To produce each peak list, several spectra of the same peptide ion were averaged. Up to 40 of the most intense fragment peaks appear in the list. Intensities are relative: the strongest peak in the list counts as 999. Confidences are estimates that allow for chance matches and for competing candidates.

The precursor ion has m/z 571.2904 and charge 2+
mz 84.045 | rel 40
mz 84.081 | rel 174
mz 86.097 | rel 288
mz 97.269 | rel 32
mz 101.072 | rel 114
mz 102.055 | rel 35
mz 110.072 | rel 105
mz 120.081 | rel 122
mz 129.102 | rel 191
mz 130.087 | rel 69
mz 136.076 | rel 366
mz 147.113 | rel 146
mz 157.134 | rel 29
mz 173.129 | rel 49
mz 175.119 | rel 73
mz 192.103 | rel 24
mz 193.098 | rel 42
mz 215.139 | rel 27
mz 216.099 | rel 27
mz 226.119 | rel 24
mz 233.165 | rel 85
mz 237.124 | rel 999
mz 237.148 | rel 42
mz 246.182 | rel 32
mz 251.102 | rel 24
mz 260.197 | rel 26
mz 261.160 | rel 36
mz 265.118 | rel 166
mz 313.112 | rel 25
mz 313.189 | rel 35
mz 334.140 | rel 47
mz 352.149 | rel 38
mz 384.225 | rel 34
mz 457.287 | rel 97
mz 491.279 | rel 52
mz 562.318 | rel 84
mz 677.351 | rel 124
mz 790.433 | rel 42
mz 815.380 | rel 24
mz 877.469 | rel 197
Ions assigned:
mz,ion
147.113,y1 +K
246.182,y2 +V
491.279,y5 +SGT
562.318,y6 +A
677.351,y7 +D
790.433,y8 +L
877.469,y9 +S
265.118,b2 +TY
352.149,b3 +S
129.102,y1-H2O
130.087,y1-NH3
334.140,b3-H2O
237.124,a2
216.099,int(ASG)
251.102,int(YS)
84.081,imm. K-NH3
86.097,imm. L/I
136.076,imm. Y
Top candidate: TYSLDASGTVK - 99%
PTMs: none; Formula: C49H80N12O19; Calculated mass: 1140.5663 Da; Explained intensity: 73%; Organism: Escherichia coli; Order not fixed by the main ion series: T1-Y2, S7-T9

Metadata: The sample comes from Escherichia coli. The method of fragmentation was HCD.